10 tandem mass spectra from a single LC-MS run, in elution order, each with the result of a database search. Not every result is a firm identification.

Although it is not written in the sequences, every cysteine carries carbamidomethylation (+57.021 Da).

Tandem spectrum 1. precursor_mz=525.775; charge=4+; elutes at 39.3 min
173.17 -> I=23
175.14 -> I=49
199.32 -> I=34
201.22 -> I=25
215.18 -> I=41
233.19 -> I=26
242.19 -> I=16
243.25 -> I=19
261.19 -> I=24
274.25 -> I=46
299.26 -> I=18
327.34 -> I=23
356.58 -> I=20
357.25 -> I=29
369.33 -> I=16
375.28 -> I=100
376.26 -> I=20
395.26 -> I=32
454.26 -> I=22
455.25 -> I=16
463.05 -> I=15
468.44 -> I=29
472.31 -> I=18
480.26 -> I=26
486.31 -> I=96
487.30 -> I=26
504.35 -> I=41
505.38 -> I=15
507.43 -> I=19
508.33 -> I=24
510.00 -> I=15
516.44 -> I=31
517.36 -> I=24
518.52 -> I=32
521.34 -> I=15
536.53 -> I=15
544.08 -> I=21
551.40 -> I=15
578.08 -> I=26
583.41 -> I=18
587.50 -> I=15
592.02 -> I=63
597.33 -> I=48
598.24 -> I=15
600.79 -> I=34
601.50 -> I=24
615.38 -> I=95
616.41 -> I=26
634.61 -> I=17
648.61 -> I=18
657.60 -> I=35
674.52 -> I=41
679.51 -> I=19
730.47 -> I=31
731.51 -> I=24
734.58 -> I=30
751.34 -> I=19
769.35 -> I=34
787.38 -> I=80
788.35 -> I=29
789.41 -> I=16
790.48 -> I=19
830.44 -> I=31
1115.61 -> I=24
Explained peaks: y1 +R at 175.14 | y2 +V at 274.25 | y3 +T at 375.28 | y4 +E at 504.35 | y5 +E[-18.0106] at 615.38 | y6 +D at 730.47 | y7 +G at 787.38 | b2 +EL at 243.25 | b4 +KP at 468.44 | b10²⁺ at 600.79 | b11²⁺ +L at 657.60 | y3-H2O at 357.25 | b5-H2O at 551.40 | b6-H2O at 679.51 | b9-H2O²⁺ at 518.52 | b10-H2O²⁺ at 592.02 | b11-H2O²⁺ at 648.61 | b13-H2O²⁺ at 734.58 | a2 at 215.18 | prec-H2O⁴⁺ at 521.34 | y3 M+1 at 376.26 | y4 M+1 at 505.38 | y5 M+1 at 616.41 | y7 M+1 at 788.35
Best match: ELKPTKPMQFLGDE[-18.0106]ETVR
P(correct): 0.40
Other candidates: ELKPTKPMQFLGD[-18.0106]EETVR - 0.20; ELKPT[-18.0106]KPMQFLGDEETVR - 0.15; ELKPTKPMQFLGDEE[-18.0106]TVR - 0.05; other - 0.20
The peaks do not settle the modification site.

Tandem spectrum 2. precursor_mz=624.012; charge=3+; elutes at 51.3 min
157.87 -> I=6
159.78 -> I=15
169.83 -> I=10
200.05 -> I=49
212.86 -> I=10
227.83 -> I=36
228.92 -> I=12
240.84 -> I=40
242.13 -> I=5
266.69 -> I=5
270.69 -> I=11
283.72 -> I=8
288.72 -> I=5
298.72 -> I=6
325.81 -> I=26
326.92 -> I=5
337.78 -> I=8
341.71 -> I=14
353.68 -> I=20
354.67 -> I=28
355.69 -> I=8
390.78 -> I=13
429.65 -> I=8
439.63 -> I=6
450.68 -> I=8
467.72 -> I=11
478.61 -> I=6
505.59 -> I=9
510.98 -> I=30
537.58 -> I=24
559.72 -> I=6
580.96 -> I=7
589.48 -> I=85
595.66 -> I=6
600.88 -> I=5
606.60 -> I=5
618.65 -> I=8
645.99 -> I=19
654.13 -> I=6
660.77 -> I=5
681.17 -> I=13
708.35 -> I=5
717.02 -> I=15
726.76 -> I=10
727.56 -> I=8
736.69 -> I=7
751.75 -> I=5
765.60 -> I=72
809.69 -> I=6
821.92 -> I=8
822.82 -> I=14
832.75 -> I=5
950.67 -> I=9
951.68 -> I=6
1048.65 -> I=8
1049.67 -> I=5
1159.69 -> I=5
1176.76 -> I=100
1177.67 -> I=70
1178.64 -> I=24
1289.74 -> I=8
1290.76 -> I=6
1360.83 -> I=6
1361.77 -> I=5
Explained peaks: y4 at 505.59 | y6 +FI at 765.60 | y10²⁺ at 589.48 | y11²⁺ +I at 645.99 | y13²⁺ +AA at 717.02 | y13³⁺ at 478.61 | y14³⁺ +P at 510.98 | y15²⁺ +N at 822.82 | y10-H2O at 1159.69 | y8-H2O²⁺ or y8-NH3²⁺ at 467.72
Best match: ILNPAAIPEGQ[+0.9840]FIDSRK
P(correct): 0.90
Modified residues: deamidation on Q11
Molecular formula: C84H136N22O26
Residues whose order the peaks leave open: P8-Q11, F12-I13, D14-K17

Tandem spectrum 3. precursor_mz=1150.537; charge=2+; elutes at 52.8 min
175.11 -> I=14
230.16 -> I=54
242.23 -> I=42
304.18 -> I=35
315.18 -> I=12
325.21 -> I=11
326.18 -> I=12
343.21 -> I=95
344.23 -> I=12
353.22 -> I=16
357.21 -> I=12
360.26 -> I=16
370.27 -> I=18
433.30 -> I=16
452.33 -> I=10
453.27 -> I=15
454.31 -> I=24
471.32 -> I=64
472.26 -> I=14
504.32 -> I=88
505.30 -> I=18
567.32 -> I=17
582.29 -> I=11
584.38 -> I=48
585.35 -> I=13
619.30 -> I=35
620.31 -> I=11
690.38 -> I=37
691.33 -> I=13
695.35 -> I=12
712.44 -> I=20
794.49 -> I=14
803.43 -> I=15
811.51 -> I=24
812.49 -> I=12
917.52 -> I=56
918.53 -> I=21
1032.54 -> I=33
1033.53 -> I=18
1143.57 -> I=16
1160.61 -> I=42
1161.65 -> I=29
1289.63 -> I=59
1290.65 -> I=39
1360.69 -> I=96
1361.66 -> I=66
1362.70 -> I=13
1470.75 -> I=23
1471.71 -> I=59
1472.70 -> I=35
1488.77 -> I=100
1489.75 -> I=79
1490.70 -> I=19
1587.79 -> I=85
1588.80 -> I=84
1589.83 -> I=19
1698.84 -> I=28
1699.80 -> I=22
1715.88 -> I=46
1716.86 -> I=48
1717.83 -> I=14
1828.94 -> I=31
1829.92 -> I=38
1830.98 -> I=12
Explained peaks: y1 +R at 175.11 | y2 +E at 304.18 | y3 +E at 433.30 | y4 +A at 504.32 | y5 +D at 619.30 | y6 +A at 690.38 | y7 +L at 803.43 | y8 +N at 917.52 | y9 +D at 1032.54 | y10 +Q at 1160.61 | y11 +E at 1289.63 | y12 +A at 1360.69 | y13 +Q[+0.9840] at 1489.75 | y14 +V at 1588.80 | y15 +Q at 1716.86 | y16 +L at 1829.92 | b2 +ND at 230.16 | b3 +L at 343.21 | b4 +Q at 471.32 | b5 +L at 584.38 | b6 +Q at 712.44 | b7 +V at 811.51 | y10-NH3 at 1143.57 | y15-H2O at 1698.84 | b3-H2O at 325.21 | b3-NH3 at 326.18 | b4-H2O at 453.27 | b4-NH3 at 454.31 | b5-NH3 at 567.32 | b6-NH3 at 695.35 | b7-NH3 at 794.49 | a3 at 315.18 | b4 M+1 at 472.26 | y4 M+1 at 505.30 | b5 M+1 at 585.35 | y5 M+1 at 620.31 | y6 M+1 at 691.33 | b7 M+1 at 812.49 | y8 M+1 at 918.53 | y9 M+1 at 1033.53 | y10 M+1 at 1161.65 | y11 M+1 at 1290.65 | y12 M+1 at 1361.66 | y13 M+1 at 1490.70 | y14 M+1 at 1589.83 | y15 M+1 at 1717.83 | y16 M+1 at 1830.98
Best match: NDLQLQVQ[+0.9840]AEQDNLADAEER
P(correct): 0.25
Other candidates: NDLQLQVQAEQDNLADAEER with an M+1 precursor - 0.20; NDLQLQVQAEQ[+0.9840]DNLADAEER - 0.20; NDLQLQVQAEQDN[+0.9840]LADAEER - 0.15; other - 0.20

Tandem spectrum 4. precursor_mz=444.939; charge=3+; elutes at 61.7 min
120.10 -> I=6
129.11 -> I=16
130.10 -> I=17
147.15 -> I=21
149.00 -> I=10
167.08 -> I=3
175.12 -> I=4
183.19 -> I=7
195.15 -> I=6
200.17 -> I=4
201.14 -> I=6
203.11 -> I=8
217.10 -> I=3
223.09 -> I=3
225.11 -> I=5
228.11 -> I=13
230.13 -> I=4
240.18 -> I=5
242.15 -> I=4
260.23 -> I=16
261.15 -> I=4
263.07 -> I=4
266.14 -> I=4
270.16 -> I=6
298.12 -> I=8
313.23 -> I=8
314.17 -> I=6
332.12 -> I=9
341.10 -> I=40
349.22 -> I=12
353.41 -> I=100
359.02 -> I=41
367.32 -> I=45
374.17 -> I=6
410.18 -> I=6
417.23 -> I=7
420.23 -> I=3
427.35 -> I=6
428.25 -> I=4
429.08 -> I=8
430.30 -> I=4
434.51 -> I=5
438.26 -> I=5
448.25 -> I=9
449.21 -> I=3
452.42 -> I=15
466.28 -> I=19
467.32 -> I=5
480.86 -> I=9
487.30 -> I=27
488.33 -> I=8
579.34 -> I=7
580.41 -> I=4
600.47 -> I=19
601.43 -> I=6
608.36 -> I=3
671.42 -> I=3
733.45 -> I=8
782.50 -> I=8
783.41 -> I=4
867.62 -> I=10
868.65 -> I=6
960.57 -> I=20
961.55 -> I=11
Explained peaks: nothing assigned
Best match: unassigned

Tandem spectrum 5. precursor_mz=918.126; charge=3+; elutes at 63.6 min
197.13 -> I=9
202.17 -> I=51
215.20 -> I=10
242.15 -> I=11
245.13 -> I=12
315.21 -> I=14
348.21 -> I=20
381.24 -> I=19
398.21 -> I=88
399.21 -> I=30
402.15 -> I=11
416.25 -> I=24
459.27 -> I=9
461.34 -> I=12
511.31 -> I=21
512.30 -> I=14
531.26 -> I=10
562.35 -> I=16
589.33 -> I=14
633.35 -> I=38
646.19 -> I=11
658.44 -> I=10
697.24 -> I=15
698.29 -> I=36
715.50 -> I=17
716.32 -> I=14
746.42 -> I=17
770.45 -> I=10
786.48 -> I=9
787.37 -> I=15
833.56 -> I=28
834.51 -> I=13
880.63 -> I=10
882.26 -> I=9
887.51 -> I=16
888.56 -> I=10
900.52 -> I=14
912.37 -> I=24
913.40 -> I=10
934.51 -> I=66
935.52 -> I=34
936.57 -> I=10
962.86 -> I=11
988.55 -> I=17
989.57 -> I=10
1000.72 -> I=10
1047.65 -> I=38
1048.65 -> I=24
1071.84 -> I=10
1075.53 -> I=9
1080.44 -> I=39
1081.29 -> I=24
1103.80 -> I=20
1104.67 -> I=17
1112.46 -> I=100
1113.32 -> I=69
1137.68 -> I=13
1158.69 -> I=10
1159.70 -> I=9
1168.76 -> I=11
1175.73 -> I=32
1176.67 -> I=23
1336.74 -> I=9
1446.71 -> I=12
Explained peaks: y3 +SNK at 348.21 | y4 +I at 461.34 | y5 +Q at 589.33 | y8 +NAL at 887.51 | y9 +I at 1000.72 | y10 +H at 1137.68 | y20²⁺ at 1112.46 | b2 +SN at 202.17 | b3 +I at 315.21 | b4 +T at 416.25 | b4-H2O at 398.21 | b5-H2O at 511.31 | b4-H2O M+1 at 399.21 | y8 M+1 at 888.56
Best match: SNITIPSDTPEM[+15.9949]LQ[+0.9840]AHINALQISNK
P(correct): 0.40
Other candidates: SNITIPSDTPEM[+15.9949]LQAHINALQISNK with an M+1 precursor - 0.20; SNITIPSDTP[+15.9949]EMLQ[+0.9840]AHINALQISNK - 0.10; other - 0.30

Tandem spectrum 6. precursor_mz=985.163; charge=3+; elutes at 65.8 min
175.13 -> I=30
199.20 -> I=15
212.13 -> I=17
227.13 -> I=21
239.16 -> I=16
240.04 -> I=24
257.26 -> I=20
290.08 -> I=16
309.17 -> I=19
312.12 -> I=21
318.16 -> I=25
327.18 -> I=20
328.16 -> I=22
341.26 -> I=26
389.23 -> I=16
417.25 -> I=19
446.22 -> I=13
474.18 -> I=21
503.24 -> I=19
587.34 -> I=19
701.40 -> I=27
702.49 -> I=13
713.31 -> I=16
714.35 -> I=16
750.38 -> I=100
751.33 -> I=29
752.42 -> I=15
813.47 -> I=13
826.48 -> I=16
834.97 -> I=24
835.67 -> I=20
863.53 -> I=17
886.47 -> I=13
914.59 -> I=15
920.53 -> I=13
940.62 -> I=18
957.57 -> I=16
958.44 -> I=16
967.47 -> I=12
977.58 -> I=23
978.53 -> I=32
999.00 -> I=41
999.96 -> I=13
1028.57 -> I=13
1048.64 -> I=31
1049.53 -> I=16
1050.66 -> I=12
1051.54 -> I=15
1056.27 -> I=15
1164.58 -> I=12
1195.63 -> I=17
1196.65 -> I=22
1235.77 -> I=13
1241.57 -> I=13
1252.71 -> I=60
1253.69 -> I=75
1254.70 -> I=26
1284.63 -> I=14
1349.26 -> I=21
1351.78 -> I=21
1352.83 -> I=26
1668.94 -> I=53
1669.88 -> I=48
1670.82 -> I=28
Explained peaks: y1 +R at 175.13 | y2 +H at 312.12 | y5²⁺ +NQV at 327.18 | y6 +P at 750.38 | y7 +L at 863.53 | y8 +N at 977.58 | y9 +A at 1048.64 | y10 +F at 1195.63 | y11 +G at 1252.71 | y12 +V at 1351.78 | y15 +PGY at 1668.94 | y15²⁺ at 834.97 | y18²⁺ +PET at 999.00 | b2 +QQ at 257.26 | b8 at 957.57 | b11 +PET at 1284.63 | y11-NH3 at 1235.77 | b2-H2O at 239.16 | b6-NH3 at 713.31 | prec-H2O³⁺ at 978.53 | y6 M+1 at 751.33 | y9 M+1 at 1049.53 | y15 M+1 at 1669.88
Best match: QQPTQFINPETPGYVGFANLPNQVHR with an M+1 precursor
P(correct): 0.30
Other candidates: QQPTQFINPETPGYVGFAN[+0.9840]LPNQVHR - 0.30; QQPTQFIN[+0.9840]PETPGYVGFANLPNQVHR - 0.15; QQPTQ[+0.9840]FINPETPGYVGFANLPNQVHR - 0.10; other - 0.15

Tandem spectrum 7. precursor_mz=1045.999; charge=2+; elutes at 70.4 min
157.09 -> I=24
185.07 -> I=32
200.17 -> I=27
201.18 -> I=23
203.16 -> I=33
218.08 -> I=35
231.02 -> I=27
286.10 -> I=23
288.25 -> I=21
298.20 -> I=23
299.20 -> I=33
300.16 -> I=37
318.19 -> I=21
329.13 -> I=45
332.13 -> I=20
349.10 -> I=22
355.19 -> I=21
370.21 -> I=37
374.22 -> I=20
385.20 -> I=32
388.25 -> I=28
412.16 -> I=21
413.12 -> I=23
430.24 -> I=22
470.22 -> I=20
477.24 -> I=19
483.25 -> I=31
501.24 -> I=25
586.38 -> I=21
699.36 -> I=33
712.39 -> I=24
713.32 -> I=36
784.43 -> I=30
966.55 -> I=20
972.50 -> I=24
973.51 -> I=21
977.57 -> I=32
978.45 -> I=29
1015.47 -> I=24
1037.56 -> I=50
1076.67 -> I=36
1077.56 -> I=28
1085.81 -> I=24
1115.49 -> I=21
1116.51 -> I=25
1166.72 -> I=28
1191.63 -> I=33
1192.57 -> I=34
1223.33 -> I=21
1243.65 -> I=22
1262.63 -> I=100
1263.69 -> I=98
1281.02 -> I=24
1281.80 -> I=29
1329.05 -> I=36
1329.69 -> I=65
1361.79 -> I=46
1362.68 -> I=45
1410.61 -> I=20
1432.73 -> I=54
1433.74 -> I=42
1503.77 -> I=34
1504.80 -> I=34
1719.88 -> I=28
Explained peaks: y3 +ID[-18.0106]R at 385.20 | y5 +SN at 586.38 | y6 +I at 699.36 | y8 +YD at 977.57 | y9 +V at 1076.67 | y10 +D at 1191.63 | y11 +A at 1262.63 | y12 +V at 1361.79 | y13 +A at 1432.73 | y14 +A at 1503.77 | y16 +DT at 1719.88 | b12 at 1015.47 | y1-H2O at 157.09 | b5-NH3 at 355.19 | b6-NH3 at 470.22 | b9-H2O at 712.39 | y9 M+1 at 1077.56 | y11 M+1 at 1263.69 | y12 M+1 at 1362.68 | y13 M+1 at 1433.74 | y14 M+1 at 1504.80
Best match: GTGGVDTAAVADVYDISNID[-18.0106]R
P(correct): 0.60
Other candidates: GTGGVDTAAVADVYDIS[-18.0106]NIDR - 0.05; other - 0.35
The peaks do not settle the modification site.

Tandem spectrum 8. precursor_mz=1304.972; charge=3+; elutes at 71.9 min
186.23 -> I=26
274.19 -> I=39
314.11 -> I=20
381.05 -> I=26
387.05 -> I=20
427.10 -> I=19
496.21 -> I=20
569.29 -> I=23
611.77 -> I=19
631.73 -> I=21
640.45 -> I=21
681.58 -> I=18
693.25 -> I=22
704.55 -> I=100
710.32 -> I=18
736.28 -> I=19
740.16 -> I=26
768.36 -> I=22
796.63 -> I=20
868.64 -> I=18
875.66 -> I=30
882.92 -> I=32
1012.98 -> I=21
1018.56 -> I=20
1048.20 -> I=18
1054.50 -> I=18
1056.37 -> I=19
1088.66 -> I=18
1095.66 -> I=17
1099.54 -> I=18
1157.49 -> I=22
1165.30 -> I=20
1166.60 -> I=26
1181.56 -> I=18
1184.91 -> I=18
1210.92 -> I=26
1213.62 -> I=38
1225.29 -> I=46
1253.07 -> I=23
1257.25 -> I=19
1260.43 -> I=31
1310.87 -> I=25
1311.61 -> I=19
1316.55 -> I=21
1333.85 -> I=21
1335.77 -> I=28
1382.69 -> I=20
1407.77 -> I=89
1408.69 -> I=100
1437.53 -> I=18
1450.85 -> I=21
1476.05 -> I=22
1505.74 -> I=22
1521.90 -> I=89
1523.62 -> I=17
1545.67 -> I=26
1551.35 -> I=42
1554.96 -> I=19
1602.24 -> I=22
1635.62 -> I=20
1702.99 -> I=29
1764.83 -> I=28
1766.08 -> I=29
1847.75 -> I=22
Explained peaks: y7 at 875.66 | y11 at 1213.62 | y12 +P at 1310.87 | y13 +P at 1407.77 | y13²⁺ at 704.55 | y14 +F at 1554.96 | y16 +PI at 1764.83 | y16²⁺ at 882.92 | y20²⁺ at 1054.50 | y25²⁺ at 1316.55 | y29²⁺ at 1521.90 | y32²⁺ +GIG at 1635.62 | b3 +AMA at 274.19 | b26²⁺ at 1253.07 | b31²⁺ at 1476.05
Best match: AMAINAAGIGPPSEPSDPEVAGDPIFPPGPPSCPEVKDK with an M+1 precursor
P(correct): 0.85
Other candidates: other - 0.15
Modified residues: only the fixed ones
Molecular formula: C172H267N43O57S2
Residues whose order the peaks leave open: A1-A3, I4-A7, G8-G10, P11-E14, P15-E19, V20-D23, P24-I25, G29-P31, C33-K39

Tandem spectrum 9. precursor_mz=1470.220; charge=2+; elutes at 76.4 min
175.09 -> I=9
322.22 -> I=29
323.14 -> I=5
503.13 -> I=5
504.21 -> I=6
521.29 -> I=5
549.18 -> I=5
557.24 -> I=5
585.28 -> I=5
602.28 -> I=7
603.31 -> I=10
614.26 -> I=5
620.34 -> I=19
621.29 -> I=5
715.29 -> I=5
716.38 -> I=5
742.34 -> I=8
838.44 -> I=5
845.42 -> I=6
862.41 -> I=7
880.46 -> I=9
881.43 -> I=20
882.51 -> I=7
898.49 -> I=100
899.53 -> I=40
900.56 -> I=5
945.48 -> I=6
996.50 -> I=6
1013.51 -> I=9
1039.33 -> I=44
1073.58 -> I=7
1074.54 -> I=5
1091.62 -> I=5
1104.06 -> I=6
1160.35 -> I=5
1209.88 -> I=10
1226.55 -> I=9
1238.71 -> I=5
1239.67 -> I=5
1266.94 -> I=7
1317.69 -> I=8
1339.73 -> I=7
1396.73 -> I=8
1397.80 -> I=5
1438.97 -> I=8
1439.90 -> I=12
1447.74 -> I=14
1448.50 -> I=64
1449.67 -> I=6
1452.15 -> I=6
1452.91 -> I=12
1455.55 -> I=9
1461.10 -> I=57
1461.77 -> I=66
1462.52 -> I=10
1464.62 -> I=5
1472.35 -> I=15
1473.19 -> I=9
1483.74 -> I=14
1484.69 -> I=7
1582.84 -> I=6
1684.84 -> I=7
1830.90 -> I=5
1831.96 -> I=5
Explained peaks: y1 +R at 175.09 | y2 +F at 322.22 | y4 +YE at 614.26 | y6 +QR at 898.49 | y7 +D at 1013.51 | y17²⁺ at 1039.33 | y20²⁺ +VIE at 1209.88 | b5 at 521.29 | b6 +V at 620.34 | b8 +IE at 862.41 | b10 +TQ at 1091.62 | b11 +F at 1238.71 | b15 at 1582.84 | y6-H2O at 880.46 | y6-NH3 at 881.43 | y7-NH3 at 996.50 | y9-NH3 at 1226.55 | y11-NH3 at 1396.73 | y12-NH3 at 1483.74 | y15-NH3 at 1830.90 | b5-H2O at 503.13 | b5-NH3 at 504.21 | b6-H2O at 602.28 | b6-NH3 at 603.31 | b7-H2O at 715.29 | b7-NH3 at 716.38 | b8-NH3 at 845.42 | b9-H2O at 945.48 | b10-H2O at 1073.58 | y12-H2O²⁺ or y12-NH3²⁺ at 742.34 | prec-H2O²⁺ at 1461.10 | b6 M+1 at 621.29 | y6-NH3 M+1 at 882.51 | y6 M+1 at 899.53 | b11 M+1 at 1239.67 | y11-NH3 M+1 at 1397.80 | y12-NH3 M+1 at 1484.69 | y15-NH3 M+1 at 1831.96
Best match: ASFTNVIETQFTVSGLTEDQRYEFR with an M+1 precursor
P(correct): 0.98
Modified residues: none
Molecular formula: C130H196N34O44
Residues whose order the peaks leave open: A1-N5, I7-E8, T9-Q10, T12-G15, L16-E18, Q20-R21, Y22-E23

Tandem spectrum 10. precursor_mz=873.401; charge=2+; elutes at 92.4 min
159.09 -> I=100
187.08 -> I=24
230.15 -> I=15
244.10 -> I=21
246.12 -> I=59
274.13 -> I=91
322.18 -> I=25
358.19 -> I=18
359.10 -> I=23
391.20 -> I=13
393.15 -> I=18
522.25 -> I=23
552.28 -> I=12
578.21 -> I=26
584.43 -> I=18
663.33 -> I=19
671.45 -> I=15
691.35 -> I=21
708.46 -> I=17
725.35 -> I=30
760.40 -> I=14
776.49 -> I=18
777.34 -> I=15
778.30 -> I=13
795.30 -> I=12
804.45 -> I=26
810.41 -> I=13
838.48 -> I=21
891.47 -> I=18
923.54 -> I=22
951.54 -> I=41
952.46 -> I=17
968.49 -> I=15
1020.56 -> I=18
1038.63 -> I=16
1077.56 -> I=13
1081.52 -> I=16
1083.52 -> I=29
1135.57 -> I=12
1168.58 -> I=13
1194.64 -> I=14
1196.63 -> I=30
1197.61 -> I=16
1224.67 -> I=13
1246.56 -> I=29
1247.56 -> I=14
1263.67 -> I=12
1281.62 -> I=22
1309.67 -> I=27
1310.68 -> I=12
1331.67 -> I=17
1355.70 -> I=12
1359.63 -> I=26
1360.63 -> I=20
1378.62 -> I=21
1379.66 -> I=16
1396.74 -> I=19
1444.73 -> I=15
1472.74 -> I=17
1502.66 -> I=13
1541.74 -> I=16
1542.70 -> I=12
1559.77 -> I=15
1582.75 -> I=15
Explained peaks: y3 +S[-18.0106]NR at 358.19 | y5 +GY at 578.21 | y6 +F at 725.35 | y8 +NE at 968.49 | y9 +D at 1083.52 | y10 +Y at 1246.56 | b5 at 663.33 | b9 at 1168.58 | y12-NH3 at 1502.66 | b6-H2O at 760.40 | imm(W) at 159.09 | y10 M+1 at 1247.56
Best match: LISWYDNEFGYS[-18.0106]NR
P(correct): 0.85
Other candidates: other - 0.15
Modified residues: dehydration on S12
Molecular formula: C81H108N20O24
Residues whose order the peaks leave open: L1-W4, N7-E8, G10-Y11, S12-R14

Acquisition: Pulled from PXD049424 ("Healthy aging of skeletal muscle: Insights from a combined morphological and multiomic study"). The sample comes from Homo sapiens. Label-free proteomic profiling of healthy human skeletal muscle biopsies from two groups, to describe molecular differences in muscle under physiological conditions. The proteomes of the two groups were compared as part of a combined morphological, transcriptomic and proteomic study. Sample details: material: skeletal muscle biopsy; clinical group: healthy (no neuromuscular disorder); extract: whole tissue protein lysate, tryptic digest. Protein digestion was performed with trypsin. Precursors were fragmented using HCD; instrument: Orbitrap Fusion Lumos. Low-resolution MS/MS; allow 0.5 m/z on fragment masses.